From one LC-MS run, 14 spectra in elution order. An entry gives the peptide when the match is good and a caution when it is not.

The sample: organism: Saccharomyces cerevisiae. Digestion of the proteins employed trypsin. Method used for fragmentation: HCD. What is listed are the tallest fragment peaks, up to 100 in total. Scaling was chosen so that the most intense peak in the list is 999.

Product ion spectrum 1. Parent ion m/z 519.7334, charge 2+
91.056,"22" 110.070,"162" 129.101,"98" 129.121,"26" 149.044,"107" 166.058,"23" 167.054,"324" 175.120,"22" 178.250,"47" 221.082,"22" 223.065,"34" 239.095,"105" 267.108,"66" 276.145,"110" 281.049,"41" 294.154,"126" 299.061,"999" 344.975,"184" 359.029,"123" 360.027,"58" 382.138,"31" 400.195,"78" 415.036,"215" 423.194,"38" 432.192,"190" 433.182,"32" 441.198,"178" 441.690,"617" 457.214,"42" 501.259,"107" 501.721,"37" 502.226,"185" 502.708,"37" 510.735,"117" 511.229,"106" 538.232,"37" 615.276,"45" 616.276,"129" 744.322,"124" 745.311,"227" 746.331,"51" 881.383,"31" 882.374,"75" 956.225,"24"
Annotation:
- 175.12: y1
- 616.28: y5
- 745.31: y6
- 882.37: y7
- 441.69: y7^2
- 294.15: b3
- 423.19: b4
- 538.23: b5
- 433.18: y7-NH3^2
- 276.15: b3-H2O
- 129.10: a2
- 510.74: precursor-H2O^2
- 511.23: precursor-NH3^2
- 382.14: int(HQ[Deamidated]D)
- 110.07: immonium H
Peptide: GVHQ[Deamidated]DPNDR
Match probability: 75%
Neutral mass: 1037.452 Da

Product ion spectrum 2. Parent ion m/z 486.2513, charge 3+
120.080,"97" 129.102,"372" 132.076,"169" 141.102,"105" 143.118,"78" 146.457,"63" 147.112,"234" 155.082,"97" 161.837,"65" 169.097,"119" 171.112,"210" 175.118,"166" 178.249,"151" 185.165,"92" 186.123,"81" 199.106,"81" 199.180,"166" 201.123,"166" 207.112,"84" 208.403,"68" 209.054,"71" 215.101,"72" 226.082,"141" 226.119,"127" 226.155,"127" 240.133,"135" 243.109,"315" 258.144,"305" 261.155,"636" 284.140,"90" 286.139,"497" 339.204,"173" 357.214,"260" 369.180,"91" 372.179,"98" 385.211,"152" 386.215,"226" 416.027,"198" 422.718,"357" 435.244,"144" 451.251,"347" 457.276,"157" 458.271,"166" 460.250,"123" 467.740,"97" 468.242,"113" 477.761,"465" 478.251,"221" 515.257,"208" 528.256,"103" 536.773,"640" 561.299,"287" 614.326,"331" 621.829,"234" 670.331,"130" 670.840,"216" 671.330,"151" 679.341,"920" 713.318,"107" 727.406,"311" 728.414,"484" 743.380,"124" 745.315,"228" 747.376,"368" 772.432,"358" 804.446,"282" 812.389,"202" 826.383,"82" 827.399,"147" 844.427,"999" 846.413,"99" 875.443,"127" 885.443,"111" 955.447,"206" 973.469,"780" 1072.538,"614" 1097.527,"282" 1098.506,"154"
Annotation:
- 147.11: y1
- 261.16: y2
- 743.38: y6
- 844.43: y7
- 422.72: y7^2
- 973.47: y8
- 1072.54: y9
- 536.77: y9^2
- 621.83: y11^2
- 679.34: y12^2
- 215.10: b2
- 385.21: b4
- 129.10: y1-H2O
- 827.40: y7-NH3
- 528.26: y9-NH3^2
- 670.33: y12-H2O^2
- 357.21: a4
- 286.14: int(N[Deamidated]GI)
Peptide: VN[Deamidated]GIVETNRPDNK
Match probability: 99%
PTMs: deamidation on N2; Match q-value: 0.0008; Neutral mass: 1455.732 Da

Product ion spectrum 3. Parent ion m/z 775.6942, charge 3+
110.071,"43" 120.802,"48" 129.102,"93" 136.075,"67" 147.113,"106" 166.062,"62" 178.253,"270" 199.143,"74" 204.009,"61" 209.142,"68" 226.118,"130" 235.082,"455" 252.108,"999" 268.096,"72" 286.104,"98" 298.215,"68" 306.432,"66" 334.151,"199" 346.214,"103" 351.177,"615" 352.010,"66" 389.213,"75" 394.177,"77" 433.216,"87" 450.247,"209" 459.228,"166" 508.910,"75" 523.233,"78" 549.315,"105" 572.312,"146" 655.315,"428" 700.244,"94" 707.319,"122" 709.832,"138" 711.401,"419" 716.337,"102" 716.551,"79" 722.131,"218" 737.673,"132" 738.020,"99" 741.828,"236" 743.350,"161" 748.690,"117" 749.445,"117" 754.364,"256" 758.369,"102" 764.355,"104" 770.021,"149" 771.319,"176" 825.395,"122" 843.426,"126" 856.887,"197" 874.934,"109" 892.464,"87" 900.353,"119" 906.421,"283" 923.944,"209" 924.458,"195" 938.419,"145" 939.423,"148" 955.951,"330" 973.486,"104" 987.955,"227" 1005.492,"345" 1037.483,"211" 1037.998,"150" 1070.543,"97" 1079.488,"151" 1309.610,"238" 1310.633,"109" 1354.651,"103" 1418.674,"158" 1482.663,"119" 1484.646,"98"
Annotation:
- 771.32: y7
- 900.35: y8
- 1482.66: y13
- 741.83: y13^2
- 987.96: y17^2
- 1037.48: y18^2
- 252.11: b2
- 351.18: b3
- 450.25: b4
- 549.32: b5
- 843.43: b7
- 938.42: b16^2
- 955.95: y17-CH4SO^2
- 1005.49: y18-CH4SO^2
- 235.08: b2-NH3
- 334.15: b3-NH3
- 433.22: b4-NH3
- 825.40: b7-H2O
- 754.36: precursor-CH4SO^3
- 770.02: precursor-NH3^3
- 298.22: int(VVV)
- 346.21: int(VVF)
- 394.18: int(VFM[Oxidation])
- 110.07: immonium H
Peptide: NHVVVFM[Oxidation]PEIDKETM[Dioxidation]GGSMR
Match probability: 25%
Other contenders: NHVVVFM[Oxidation]PEIDKETMGGSM[Dioxidation]R 15%
Neutral mass: 2324.061 Da

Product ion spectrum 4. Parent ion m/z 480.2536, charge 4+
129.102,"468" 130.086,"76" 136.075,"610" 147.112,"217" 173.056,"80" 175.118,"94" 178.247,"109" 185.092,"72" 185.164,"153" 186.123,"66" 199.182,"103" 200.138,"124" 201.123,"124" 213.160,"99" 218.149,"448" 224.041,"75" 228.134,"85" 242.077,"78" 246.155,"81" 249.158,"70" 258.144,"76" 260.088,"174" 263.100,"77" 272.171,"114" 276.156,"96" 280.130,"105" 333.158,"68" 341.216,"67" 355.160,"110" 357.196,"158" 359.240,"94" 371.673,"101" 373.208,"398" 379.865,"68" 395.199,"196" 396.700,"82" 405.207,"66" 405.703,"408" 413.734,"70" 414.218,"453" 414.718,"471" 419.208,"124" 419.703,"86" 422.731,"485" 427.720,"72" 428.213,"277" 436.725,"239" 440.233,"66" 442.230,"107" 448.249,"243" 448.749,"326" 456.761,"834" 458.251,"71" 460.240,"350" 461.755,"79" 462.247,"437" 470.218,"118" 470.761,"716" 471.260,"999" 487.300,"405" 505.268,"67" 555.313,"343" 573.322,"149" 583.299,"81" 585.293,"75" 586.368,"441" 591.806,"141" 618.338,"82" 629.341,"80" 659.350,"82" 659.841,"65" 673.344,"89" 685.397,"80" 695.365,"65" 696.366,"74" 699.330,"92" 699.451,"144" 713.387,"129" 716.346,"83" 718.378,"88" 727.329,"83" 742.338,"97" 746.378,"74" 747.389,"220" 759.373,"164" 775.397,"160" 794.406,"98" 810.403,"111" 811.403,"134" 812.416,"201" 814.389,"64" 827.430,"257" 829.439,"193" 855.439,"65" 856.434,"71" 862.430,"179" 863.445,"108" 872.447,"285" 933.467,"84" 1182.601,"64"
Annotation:
- 147.11: y1
- 276.16: y2
- 373.21: y3
- 460.24: y4
- 573.32: y5
- 862.43: y8
- 933.47: y9
- 186.12: b2
- 759.37: b7
- 872.45: b8
- 436.73: b8^2
- 1182.60: b12
- 591.81: b12^2
- 673.34: b13^2
- 129.10: y1-H2O
- 130.09: y1-NH3
- 258.14: y2-H2O
- 442.23: y4-H2O
- 555.31: y5-H2O
- 718.38: y6-H2O
- 775.40: y7-H2O
- 742.34: b7-NH3
- 371.67: b7-NH3^2
- 427.72: b8-H2O^2
- 428.21: b8-NH3^2
- 583.30: b12-NH3^2
- 341.22: int(NLI)
- 136.08: immonium Y
Peptide: KGSKEDNLIAS[Dehydrated]GYLSPEK
Match probability: 65%
Neutral mass: 1916.985 Da

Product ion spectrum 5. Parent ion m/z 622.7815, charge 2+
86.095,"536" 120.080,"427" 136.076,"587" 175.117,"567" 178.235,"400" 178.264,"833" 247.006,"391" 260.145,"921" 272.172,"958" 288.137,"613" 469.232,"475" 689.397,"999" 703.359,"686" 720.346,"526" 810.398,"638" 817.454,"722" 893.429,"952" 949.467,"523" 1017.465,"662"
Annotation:
- 175.12: y1
- 272.17: y2
- 810.40: y6
- 288.14: b2
- 893.43: y7-CH4SO
- 260.15: a2
- 86.10: immonium L/I
- 120.08: immonium F
- 136.08: immonium Y
Peptide: C[+71.0371]LM[+15.9949]NNFYPR
Match probability: 65%
Neutral mass: 1243.548 Da

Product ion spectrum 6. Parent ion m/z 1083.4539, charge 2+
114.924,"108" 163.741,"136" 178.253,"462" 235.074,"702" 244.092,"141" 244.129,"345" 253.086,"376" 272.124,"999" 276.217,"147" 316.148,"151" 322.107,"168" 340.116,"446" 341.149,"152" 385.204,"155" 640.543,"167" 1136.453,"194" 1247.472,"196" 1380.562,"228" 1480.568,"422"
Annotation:
- 253.09: y2
- 340.12: y3
- 1136.45: y10
- 1480.57: y13
- 272.12: b3
- 385.20: b4
- 235.07: y2-H2O
- 322.11: y3-H2O
- 1247.47: y11-NH3
- 244.13: a3
- 244.09: int(DQ)
- 316.15: int(LDS)
Peptide: DGVLDSVTDQDSKDSTYSM[Oxidation]S
Match probability: 90%
PTMs: oxidation on M19; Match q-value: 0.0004; Neutral mass: 2164.893 Da

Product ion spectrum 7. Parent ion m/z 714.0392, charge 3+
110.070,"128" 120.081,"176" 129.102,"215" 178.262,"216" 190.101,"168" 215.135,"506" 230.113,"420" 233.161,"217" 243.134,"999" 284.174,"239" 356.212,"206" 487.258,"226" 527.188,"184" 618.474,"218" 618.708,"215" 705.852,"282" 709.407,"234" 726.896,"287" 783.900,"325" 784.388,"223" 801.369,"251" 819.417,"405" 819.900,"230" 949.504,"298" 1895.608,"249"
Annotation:
- 284.17: y2
- 783.90: y14^2
- 819.42: y15^2
- 949.50: y17^2
- 243.13: b2
- 356.21: b3
- 129.10: y1-H2O
- 215.14: a2
- 110.07: immonium H
- 120.08: immonium F
Peptide: IELFAN[Deamidated]GKDEANQALLQHK
Match probability: 60%
Other contenders: IELFANGKDEAN[Deamidated]QALLQHK 10%
Neutral mass: 2139.096 Da

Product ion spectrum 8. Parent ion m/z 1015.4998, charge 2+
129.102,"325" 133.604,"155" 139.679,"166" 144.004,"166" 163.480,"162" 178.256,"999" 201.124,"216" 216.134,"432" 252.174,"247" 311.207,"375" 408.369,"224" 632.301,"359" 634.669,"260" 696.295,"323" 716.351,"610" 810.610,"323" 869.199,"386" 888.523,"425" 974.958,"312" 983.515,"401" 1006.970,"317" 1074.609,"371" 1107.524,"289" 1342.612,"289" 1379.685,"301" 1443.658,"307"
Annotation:
- 696.30: y6
- 1342.61: y12
- 1443.66: y13
- 216.13: b2
- 1107.52: b10
- 129.10: y1-H2O
- 311.21: b3-H2O
Peptide: SKLEQTFGSELLNSM[Oxidation]SNK isolated at M+1
Match probability: 90%
PTMs: oxidation on M15; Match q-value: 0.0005; Neutral mass: 2028.985 Da (M+1 peak)

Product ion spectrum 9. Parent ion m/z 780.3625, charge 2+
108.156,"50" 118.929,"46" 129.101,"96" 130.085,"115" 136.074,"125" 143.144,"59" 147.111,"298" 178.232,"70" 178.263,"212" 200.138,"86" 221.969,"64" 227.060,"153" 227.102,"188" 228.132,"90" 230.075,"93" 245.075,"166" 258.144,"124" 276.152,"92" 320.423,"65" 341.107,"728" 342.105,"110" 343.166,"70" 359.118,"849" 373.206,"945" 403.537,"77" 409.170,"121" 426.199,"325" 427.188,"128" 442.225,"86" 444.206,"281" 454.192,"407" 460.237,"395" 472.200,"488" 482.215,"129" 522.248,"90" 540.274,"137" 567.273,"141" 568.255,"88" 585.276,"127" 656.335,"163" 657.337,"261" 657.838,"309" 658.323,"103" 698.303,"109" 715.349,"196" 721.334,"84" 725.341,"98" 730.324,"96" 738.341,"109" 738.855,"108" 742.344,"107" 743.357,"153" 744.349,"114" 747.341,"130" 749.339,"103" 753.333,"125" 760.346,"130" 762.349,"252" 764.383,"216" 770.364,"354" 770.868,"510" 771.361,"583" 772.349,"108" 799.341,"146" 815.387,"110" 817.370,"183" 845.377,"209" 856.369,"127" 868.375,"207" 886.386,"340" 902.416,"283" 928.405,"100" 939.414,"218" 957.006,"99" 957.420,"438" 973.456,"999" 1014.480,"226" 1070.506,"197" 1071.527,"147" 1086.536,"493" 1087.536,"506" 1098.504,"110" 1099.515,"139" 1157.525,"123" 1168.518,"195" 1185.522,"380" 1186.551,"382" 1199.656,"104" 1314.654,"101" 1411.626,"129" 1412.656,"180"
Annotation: no ion series assigned
Peptide: unidentified
Neutral mass: 1558.710 Da

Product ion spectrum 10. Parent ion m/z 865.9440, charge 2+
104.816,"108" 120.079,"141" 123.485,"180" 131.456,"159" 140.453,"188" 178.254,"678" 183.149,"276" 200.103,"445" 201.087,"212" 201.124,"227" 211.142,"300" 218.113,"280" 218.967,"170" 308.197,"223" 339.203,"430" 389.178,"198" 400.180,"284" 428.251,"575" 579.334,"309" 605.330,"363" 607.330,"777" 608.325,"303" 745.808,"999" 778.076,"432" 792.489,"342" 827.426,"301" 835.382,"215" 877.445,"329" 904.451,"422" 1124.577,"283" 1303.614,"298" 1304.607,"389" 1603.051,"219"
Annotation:
- 218.11: y2
- 428.25: y4
- 827.43: y8
- 1124.58: y11
- 607.33: b6
- 904.45: b9
- 1303.61: b13
- 200.10: y2-H2O
- 201.09: y2-NH3
- 579.33: a6
- 308.20: int(PPL)
- 339.20: int(QPL)
- 400.18: int(PSSQ)
- 605.33: int(PPLPEA)
- 1304.61: b13 13C
Peptide: PMAPPLPEAPSSQPLQA
Match probability: 85%
PTMs: none; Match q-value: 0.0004; Neutral mass: 1729.873 Da

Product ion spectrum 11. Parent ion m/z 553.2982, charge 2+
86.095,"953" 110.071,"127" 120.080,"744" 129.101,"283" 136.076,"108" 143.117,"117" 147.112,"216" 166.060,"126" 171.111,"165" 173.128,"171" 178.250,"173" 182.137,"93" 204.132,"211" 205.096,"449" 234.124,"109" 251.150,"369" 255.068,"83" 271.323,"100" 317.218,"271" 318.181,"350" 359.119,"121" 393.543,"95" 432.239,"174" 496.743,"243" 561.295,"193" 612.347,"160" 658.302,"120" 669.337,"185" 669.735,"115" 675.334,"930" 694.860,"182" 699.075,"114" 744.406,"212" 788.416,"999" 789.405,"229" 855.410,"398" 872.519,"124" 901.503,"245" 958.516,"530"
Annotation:
- 147.11: y1
- 204.13: y2
- 317.22: y3
- 432.24: y4
- 561.30: y5
- 675.33: y6
- 788.42: y7
- 901.50: y8
- 958.52: y9
- 205.10: b2
- 318.18: b3
- 129.10: y1-H2O
- 658.30: y6-NH3
- 143.12: int(GL-CO)
- 171.11: int(GL)
- 359.12: int(NED)
- 86.10: immonium L/I
- 120.08: immonium F
Peptide: FGLLNEDLGK
Match probability: 99%
PTMs: none; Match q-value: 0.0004; Neutral mass: 1104.582 Da

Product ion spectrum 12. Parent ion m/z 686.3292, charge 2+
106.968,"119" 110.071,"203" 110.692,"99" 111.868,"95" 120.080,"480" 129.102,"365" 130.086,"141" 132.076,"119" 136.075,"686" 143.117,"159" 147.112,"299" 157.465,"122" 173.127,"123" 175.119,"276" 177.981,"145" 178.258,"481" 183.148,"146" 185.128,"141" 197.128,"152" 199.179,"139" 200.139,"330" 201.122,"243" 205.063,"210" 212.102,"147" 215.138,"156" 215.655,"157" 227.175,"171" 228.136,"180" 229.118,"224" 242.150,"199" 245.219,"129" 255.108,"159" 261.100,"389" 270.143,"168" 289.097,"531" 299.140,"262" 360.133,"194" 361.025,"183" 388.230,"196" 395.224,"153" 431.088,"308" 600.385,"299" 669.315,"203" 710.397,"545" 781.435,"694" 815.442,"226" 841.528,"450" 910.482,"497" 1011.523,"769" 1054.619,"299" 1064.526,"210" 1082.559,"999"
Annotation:
- 175.12: y1
- 710.40: y6
- 781.44: y7
- 910.48: y8
- 1011.52: y9
- 1082.56: y10
- 289.10: b2
- 360.13: b3
- 261.10: a2
- 120.08: immonium F
Peptide: NC[+71.0371]ATEAGFFAIR isolated at M+1
Match probability: 85%
Neutral mass: 1370.644 Da (M+1 peak)

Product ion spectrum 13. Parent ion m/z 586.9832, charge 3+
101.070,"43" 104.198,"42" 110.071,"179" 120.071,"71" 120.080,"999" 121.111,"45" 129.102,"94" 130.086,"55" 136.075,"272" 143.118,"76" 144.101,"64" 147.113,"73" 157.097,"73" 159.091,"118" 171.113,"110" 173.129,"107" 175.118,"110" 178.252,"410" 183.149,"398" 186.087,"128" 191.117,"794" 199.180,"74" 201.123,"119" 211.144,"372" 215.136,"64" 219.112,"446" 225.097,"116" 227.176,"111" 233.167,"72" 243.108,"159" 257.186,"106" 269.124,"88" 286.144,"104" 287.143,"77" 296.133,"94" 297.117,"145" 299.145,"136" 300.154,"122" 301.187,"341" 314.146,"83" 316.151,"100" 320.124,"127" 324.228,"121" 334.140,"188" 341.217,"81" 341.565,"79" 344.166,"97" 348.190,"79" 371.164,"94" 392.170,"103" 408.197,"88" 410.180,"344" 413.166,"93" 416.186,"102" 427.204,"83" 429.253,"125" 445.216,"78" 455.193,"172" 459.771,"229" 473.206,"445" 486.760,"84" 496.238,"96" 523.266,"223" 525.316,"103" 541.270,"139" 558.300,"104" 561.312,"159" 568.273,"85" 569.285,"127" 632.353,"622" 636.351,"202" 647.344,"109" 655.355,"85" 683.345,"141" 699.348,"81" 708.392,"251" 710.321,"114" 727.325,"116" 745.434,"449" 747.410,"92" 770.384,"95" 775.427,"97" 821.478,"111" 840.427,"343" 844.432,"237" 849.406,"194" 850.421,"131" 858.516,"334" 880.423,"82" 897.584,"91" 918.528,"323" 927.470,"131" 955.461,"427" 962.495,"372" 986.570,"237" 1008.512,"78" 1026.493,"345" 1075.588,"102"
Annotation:
- 147.11: y1
- 496.24: y4
- 708.39: y6
- 821.48: y7
- 918.53: y8
- 459.77: y8^2
- 201.12: b2
- 727.33: b7
- 129.10: y1-H2O
- 130.09: y1-NH3
- 173.13: a2
- 136.08: immonium Y
Peptide: LSNPDEALPILVEGYK isolated at M+1
Match probability: 85%
PTMs: none; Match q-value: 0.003; Neutral mass: 1757.928 Da (M+1 peak)

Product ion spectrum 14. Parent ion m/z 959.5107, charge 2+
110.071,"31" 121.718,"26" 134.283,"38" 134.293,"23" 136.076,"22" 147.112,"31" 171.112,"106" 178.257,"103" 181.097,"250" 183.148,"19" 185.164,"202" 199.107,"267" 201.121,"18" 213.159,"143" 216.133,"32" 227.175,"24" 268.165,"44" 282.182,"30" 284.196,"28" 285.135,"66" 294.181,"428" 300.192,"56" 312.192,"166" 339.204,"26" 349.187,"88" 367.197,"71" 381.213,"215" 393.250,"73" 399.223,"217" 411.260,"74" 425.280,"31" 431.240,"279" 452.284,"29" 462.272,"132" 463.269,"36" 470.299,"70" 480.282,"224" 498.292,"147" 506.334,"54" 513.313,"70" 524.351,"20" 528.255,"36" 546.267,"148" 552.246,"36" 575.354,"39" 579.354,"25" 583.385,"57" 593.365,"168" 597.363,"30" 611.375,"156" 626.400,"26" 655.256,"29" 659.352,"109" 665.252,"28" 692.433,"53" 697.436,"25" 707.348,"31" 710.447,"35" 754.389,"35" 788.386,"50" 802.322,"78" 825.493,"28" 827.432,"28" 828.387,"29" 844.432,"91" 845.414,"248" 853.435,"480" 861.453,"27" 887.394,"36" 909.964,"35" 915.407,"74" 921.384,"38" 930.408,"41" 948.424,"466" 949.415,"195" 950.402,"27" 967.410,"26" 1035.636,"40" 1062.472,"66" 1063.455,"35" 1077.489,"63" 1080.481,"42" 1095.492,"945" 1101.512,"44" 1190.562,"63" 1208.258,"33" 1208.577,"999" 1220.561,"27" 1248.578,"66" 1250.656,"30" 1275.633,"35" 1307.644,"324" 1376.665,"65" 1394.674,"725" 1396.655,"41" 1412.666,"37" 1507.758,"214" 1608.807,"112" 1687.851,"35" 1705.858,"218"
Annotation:
- 147.11: y1
- 294.18: y2
- 431.24: y3
- 546.27: y4
- 659.35: y5
- 788.39: y6
- 845.41: y7
- 948.42: y8
- 1095.49: y9
- 1208.58: y10
- 1307.64: y11
- 1394.67: y12
- 1507.76: y13
- 754.39: y13^2
- 1608.81: y14
- 1705.86: y15
- 853.44: y15^2
- 213.16: b2
- 411.26: b4
- 611.38: b6
- 710.45: b7
- 528.26: y4-H2O
- 828.39: y7-NH3
- 930.41: y8-H2O
- 1077.49: y9-H2O
- 1190.56: y10-H2O
- 1376.67: y12-H2O
- 1687.85: y15-H2O
- 844.43: y15-H2O^2
- 393.25: b4-H2O
- 506.33: b5-H2O
- 593.37: b6-H2O
- 692.43: b7-H2O
- 185.16: a2
- 583.39: a6
- 171.11: int(PT-CO)
- 181.10: int(PT-H2O)
- 199.11: int(PT)
- 201.12: int(LS)
- 282.18: int(LSV-H2O)
- 285.14: int(HF)
- 300.19: int(LSV)
- 312.19: int(LPT)
- 399.22: int(PTLS)
- 498.29: int(PTLSV)
- 110.07: immonium H
Peptide: VLPTLSVLFCGEIDHFK
Match probability: 90%
Neutral mass: 1917.007 Da